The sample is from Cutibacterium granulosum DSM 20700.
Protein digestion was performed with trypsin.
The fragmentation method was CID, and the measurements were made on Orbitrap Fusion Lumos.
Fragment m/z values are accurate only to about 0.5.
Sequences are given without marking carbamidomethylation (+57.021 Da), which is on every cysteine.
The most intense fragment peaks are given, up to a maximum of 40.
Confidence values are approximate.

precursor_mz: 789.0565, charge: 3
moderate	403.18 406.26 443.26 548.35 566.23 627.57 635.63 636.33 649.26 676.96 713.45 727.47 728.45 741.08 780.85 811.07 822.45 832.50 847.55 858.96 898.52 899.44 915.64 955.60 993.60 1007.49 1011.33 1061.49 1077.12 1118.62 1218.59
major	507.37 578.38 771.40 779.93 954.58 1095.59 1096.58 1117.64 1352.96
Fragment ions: 507.37 y4 | 1095.59 y10 | 578.38 y5 | 636.33 b14^2+ | 649.26 y6 | 548.35 y10^2+ | 727.47 b8 | 858.96 b18^2+ | 406.26 y3 | 741.08 y14^2+ | 443.26 b10^2+
Possible sequences:
  VN[+0.9840]LGGTAIGTGINTPEGYAATACR, favoured, 75%
  VNLGGTAIGTGIN[+0.9840]TPEGYAATACR, outside chance, 5%
The fragments leave the site open.
Neutral mass: 2364.148 Da